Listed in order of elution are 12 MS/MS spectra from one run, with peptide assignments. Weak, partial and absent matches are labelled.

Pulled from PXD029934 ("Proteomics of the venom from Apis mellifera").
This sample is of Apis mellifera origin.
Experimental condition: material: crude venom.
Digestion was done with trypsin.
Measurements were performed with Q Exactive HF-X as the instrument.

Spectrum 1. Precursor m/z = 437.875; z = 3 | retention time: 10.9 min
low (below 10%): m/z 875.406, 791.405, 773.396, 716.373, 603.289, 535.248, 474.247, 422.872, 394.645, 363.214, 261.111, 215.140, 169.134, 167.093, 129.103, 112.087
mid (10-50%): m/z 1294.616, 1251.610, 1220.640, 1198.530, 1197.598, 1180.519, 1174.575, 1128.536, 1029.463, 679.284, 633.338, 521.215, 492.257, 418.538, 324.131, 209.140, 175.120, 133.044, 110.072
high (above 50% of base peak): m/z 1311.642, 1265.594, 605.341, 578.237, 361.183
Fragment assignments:
175.120  y1 +R
361.183  y3 +GE
521.215  y4 +C[+57.0215]
261.111  y4²⁺
578.237  y5 +G
679.284  y6 +T
875.406  y8 +PV
535.248  y9²⁺ +H[+57.0215]
1198.530  y10 +E
633.338  b5
791.405  b7 +TG
1180.519  y10-H2O
716.373  b6-H2O
773.396  b7-H2O
215.140  a2
605.341  a5
324.131  internal-EH[+57.0215]
492.257  internal-H[+57.0215]PVT
110.072  imm. H
112.087  imm. R-NH3
133.044  imm. C(cam)
Call: LEH[+57.0215]PVTGC[+57.0215]GER (80%)

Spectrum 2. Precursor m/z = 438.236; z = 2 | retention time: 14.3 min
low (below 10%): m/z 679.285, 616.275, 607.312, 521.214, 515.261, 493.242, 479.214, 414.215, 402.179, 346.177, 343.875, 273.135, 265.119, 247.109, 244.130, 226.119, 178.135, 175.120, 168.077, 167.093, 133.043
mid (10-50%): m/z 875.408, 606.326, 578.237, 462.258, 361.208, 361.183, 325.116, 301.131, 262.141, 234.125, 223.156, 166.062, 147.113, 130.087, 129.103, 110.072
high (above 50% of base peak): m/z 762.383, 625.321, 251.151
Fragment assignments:
147.113  y1 +K
262.141  y2 +D
361.208  y3 +V
462.258  y4 +T
625.321  y5 +Y
762.383  y6 +H
251.151  b2 +LH
414.215  b3 +Y
515.261  b4 +T
129.103  y1-H2O
130.087  y1-NH3
244.130  y2-H2O
607.312  y5-H2O
223.156  a2
247.109  internal-YT-H2O
265.119  internal-YT
273.135  internal-HY-CO
301.131  internal-HY
402.179  internal-HYT
479.214  internal-YTVD
110.072  imm. H
Call: LHYTVDK (99%)

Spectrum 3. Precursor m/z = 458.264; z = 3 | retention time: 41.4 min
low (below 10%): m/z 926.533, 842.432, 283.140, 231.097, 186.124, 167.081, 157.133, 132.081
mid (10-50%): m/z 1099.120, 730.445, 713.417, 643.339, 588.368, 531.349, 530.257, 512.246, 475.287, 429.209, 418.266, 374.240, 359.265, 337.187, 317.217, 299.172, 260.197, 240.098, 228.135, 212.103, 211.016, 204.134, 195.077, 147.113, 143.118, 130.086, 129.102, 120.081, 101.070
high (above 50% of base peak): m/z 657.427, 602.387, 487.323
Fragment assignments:
147.113  y1 +K
260.197  y2 +L
317.217  y3 +G
418.266  y4 +T
531.349  y5 +I
602.387  y6 +A
730.445  y7 +Q
429.209  b3 +[+57.0215]-NKE
530.257  b4 +T
643.339  b5 +L
842.432  b7 +QA
129.102  y1-H2O
130.086  y1-NH3
713.417  y7-NH3
283.140  b2-NH3
512.246  b4-H2O
231.097  internal-ET
101.070  imm. Q
Call: [+57.0215]-NKETLQAITGLK (65%); or NK[+57.0215]ETLQAITGLK (10%)
These differ only in where the modification sits.

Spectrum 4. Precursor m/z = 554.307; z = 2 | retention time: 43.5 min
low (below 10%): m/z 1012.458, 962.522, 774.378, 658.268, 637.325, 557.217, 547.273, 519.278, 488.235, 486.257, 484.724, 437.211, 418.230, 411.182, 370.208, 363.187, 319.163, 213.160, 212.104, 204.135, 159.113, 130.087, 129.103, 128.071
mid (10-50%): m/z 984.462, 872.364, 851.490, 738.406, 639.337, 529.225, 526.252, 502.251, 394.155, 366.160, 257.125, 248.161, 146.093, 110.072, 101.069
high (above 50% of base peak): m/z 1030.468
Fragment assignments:
248.161  y2 +TK
363.187  y3 +D
526.252  y4 +Y
639.337  y5 +L
738.406  y6 +V
851.490  y7 +L
257.125  b2 +[+57.0215]-AQ
370.208  b3 +L
129.103  y1-H2O
130.087  y1-NH3
962.522  y8-NH3
101.069  a1
Call: [+57.0215]-AQLVLYDTK (75%)

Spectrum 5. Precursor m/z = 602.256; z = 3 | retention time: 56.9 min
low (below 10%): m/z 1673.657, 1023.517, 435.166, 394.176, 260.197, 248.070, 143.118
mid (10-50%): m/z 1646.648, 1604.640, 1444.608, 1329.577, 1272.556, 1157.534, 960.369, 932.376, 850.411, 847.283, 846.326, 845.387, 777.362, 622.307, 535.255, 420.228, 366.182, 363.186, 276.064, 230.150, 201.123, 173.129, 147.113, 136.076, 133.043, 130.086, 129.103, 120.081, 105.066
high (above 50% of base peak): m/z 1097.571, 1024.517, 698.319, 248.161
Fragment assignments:
147.113  y1 +K
260.197  y2 +L
420.228  y3 +C[+57.0215]
535.255  y4 +D
698.319  y5 +Y
1329.577  y10
1444.608  y11 +D
1604.640  y12 +C[+57.0215]
201.123  b2 +LS
129.103  y1-H2O
130.086  y1-NH3
1673.657  y13-H2O
173.129  a2
133.043  imm. C(cam)
136.076  imm. Y
Call: LSC[+57.0215]DC[+57.0215]DDKLYDC[+57.0215]LK (75%)

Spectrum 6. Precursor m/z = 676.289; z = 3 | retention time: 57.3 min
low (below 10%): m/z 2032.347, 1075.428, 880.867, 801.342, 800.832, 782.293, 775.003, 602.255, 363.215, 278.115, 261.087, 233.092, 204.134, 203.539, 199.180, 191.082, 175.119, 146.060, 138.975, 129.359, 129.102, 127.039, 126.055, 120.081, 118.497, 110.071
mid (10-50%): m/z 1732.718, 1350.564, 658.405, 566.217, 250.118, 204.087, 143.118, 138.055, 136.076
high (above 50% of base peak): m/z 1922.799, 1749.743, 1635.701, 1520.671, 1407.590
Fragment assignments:
175.119  y1 +R
566.217  y4 +AC[+57.0215]C[+57.0215]
782.293  y6 +TD
602.255  y9²⁺ +NH[+57.0215]I
1350.564  y10 +F
1407.590  y11 +G
1520.671  y12 +L
1635.701  y13 +D
1749.743  y14 +N
278.115  b2 +NY
1732.718  y14-NH3
261.087  b2-NH3
250.118  a2
110.071  imm. H
120.081  imm. F
136.076  imm. Y
Call: NYNDLGFNH[+57.0215]ITDAC[+57.0215]C[+57.0215]R (70%)

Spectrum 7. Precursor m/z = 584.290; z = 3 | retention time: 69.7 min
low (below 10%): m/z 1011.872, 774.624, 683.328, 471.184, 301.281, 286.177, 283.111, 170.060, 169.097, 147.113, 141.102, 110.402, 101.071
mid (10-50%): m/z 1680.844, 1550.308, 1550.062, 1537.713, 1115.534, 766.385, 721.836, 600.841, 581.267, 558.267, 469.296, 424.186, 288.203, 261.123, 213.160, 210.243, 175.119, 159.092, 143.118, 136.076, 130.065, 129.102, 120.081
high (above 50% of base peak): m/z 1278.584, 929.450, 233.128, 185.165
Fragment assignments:
175.119  y1 +R
581.267  y4 +YQD
766.385  y5 +K[+57.0215]
929.450  y6 +Y
1115.534  y7 +W
558.267  y7²⁺
1278.584  y8 +Y
213.160  b2 +VL
185.165  a2
233.128  internal-PY-CO
261.123  internal-PY
424.186  internal-PYY
101.071  imm. Q
136.076  imm. Y
159.092  imm. W
Call: VLPYYWYK[+57.0215]YQDR (75%)

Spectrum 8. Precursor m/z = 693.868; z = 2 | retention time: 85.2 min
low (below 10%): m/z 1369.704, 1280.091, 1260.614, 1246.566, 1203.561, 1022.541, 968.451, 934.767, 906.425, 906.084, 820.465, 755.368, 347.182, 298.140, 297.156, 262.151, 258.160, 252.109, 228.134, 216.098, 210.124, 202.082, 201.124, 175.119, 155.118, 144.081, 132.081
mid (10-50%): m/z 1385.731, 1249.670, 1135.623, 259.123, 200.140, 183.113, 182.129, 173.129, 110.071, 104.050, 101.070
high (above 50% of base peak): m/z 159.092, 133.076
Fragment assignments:
175.119  y1 +R
820.465  y7
1022.541  y8 +W[+15.9949]
1135.623  y9 +L
1249.670  y10 +N
252.109  b2 +HN
347.182  b3-H2O
110.071  imm. H
159.092  imm. W
Call: HNLW[+15.9949]NASLFLR (90%)

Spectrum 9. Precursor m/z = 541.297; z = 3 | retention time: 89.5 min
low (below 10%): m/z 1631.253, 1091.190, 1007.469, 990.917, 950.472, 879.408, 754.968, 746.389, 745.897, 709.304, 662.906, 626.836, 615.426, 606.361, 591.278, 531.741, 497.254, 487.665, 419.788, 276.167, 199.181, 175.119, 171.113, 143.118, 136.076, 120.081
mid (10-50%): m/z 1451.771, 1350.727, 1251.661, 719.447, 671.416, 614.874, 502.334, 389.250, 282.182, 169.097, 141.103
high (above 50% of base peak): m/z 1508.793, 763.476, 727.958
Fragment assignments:
175.119  y1 +R
276.167  y2 +T
389.250  y3 +I
502.334  y4 +I
615.426  y5 +I
1251.661  y10
1350.727  y11 +V
1451.771  y12 +T
1508.793  y13 +G
171.113  b2 +LG
879.408  b8
1007.469  b9 +Q
745.897  y13-H2O²⁺
746.389  y13-NH3²⁺
143.118  a2
Call: LGTVEIEDQIIITR with a sodium ion in place of a proton (+21.982 Da); the site is not settled (90%)

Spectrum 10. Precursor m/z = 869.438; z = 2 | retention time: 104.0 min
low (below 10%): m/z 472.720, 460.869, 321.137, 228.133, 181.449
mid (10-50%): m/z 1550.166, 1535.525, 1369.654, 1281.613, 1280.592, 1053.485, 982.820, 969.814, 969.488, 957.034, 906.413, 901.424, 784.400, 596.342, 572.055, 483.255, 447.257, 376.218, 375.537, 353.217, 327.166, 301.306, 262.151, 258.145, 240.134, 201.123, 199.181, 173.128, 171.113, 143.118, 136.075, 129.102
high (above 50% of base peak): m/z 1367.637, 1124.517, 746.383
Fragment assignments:
376.218  y3 +QTK
447.257  y4 +A
746.383  y6 +PW[+15.9949]
906.413  y7 +C[+57.0215]
1053.485  y8 +F
1124.517  y9 +A
1367.637  y12 +SGV
171.113  b2 +GI
258.145  b3 +S
129.102  y1-H2O
240.134  b3-H2O
353.217  b4-H2O
596.342  b7-H2O
143.118  a2
173.128  internal-IS-CO
201.123  internal-IS
228.133  internal-GVA
Call: GISISGVAFC[+57.0215]PW[+15.9949]AQTK (60%); or GISISGVAFC[+57.0215]P[+15.9949]WAQTK (15%)
These differ only in where the modification sits.

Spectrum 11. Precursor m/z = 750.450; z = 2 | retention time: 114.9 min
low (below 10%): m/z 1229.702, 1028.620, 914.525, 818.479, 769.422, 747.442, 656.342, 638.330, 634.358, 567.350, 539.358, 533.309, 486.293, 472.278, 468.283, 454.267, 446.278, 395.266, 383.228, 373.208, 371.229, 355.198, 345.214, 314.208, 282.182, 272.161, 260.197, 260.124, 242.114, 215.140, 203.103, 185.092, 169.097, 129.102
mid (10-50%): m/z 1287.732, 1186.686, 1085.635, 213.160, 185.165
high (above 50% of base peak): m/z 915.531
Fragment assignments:
260.197  y2 +IK
446.278  y3 +W
533.309  y4 +S
634.358  y5 +T
747.442  y6 +L
818.479  y7 +A
915.531  y8 +P
1028.620  y9 +L
1085.635  y10 +G
1186.686  y11 +T
1287.732  y12 +T
213.160  b2 +VL
314.208  b3 +T
472.278  b5 +TG
129.102  y1-H2O
454.267  b5-H2O
567.350  b6-H2O
185.165  a2
169.097  internal-PA
185.092  internal-TT-H2O
203.103  internal-TT
215.140  internal-LT
242.114  internal-TTG-H2O
260.124  internal-TTG
272.161  internal-TGL
282.182  internal-LPA
373.208  internal-LTTG
383.228  internal-PALT
395.266  internal-LPAL
656.342  internal-PALTSW
Call: VLTTGLPALTSWIK (75%)

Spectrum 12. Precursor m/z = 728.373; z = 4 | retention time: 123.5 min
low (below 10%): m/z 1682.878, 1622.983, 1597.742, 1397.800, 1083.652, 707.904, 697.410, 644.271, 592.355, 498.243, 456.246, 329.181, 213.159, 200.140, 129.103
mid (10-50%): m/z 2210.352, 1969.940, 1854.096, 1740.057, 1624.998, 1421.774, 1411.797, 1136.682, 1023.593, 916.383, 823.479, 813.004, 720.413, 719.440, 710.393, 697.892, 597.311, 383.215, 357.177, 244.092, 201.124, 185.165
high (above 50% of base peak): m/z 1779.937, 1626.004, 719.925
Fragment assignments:
383.215  y3 +HAR
498.243  y4 +D
597.311  y5 +V
710.393  y6 +L
823.479  y7 +L
1023.593  y9 +SL
1136.682  y10 +I
1682.878  y15
1779.937  y16 +P
244.092  b3 +N[+0.9840]GA
357.177  b4 +L
456.246  b5 +V
916.383  b9
329.181  a4
644.271  internal-PGTC[+57.0215]EV
Call: N[+0.9840]GALVDETDLTPGTC[+57.0215]EVISLLLVDHAR selected as M+1 (90%)